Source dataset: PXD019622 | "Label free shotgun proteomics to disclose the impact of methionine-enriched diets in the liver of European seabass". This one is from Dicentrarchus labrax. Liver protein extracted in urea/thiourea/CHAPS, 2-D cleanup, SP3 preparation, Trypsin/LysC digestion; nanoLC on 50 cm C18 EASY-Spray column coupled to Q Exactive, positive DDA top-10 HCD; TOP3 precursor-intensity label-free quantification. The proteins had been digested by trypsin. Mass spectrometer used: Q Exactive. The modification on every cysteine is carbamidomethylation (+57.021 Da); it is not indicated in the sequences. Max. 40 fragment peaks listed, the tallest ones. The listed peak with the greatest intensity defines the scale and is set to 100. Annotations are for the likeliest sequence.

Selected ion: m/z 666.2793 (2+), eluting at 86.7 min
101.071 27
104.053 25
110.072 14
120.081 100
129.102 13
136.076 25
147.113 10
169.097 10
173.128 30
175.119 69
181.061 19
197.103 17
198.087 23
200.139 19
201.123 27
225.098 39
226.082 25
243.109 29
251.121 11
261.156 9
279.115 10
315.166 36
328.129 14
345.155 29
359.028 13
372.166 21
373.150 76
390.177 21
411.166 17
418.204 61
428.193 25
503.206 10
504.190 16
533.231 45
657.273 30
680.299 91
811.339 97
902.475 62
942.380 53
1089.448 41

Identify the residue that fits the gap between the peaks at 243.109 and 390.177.
A difference of 147.068 is observed; it matches phenylalanine (F), residue mass 147.068.

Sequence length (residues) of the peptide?
The peptide is 10 residues long.

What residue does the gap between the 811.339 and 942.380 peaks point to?
The gap amounts to 131.041; the matching residue is methionine (M) at residue mass 131.040.

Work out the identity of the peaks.
y1 at 175.119, y3 at 418.204, y4 at 533.231, y5 at 680.299, y6 at 811.339, y7 at 942.380, y8 at 1089.448, b2 at 243.109, b3 at 390.177, b2-18 at 225.098, b2-17 at 226.082, b3-18 at 372.166, b3-17 at 373.150, b4-18 at 503.206, b4-17 at 504.190, a1 at 101.071, parent-18^2 at 657.273, FM-28 internal at 251.121, FM internal at 279.115, imm(M) at 104.053, imm(F) at 120.081

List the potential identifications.
QNFMMFDQDR
ID confidence: very strong, 99%

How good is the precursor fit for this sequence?
Calculated m/z 666.2790 implies an error of +0.5 ppm.

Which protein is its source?
Grancalcin (gca, A0A8P4KTW0), residues 155 to 164.

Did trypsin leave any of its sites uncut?
No, none.

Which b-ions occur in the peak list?
b2 and b3.